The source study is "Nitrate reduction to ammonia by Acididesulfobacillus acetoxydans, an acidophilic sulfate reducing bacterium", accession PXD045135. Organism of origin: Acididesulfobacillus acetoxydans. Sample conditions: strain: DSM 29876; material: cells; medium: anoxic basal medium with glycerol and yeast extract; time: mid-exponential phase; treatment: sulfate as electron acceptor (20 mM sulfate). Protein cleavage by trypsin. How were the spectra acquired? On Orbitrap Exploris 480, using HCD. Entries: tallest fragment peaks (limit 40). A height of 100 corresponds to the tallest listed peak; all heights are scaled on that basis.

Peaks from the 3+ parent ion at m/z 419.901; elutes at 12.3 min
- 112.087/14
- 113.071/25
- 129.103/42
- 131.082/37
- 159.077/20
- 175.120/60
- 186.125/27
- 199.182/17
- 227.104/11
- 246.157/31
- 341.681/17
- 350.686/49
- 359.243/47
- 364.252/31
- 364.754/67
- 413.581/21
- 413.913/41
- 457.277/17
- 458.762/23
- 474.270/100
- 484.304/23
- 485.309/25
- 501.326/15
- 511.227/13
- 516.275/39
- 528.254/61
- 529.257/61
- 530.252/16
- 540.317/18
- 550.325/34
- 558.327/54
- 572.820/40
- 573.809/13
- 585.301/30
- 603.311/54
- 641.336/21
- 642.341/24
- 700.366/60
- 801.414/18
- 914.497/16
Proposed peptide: GTGKLTPEDIAR
Confidence: 99%
Monoisotopic mass: 1256.6725 Da
Share of listed intensity explained: 51%
Bond coverage: 9 of 11
Source protein: 2Fe-2S ferredoxin-type iron-sulfur binding domain protein (DEACI_1302, A0A8S0WPD4)
Protein positions: 60-71
Organism: Acididesulfobacillus acetoxydans
Observed mass: 1256.681 Da
Order not fixed by the main ion series: G1-T2, G3-K4
Fragment assignments: {"Imm-R-NH3": 112.087, "a2+": 131.082, "b2+": 159.077, "y1+": 175.120, "internal GK": 186.125, "internal PE": 227.104, "y2+": 246.157, "y6-H2O++": 341.681, "y6++": 350.686, "y3+": 359.243, "b5+": 457.277, "y4+": 474.270, "b6-H2O+": 540.317, "b6+": 558.327, "y5-H2O+": 585.301, "y5+": 603.311, "y6+": 700.366, "y7+": 801.414, "y8+": 914.497}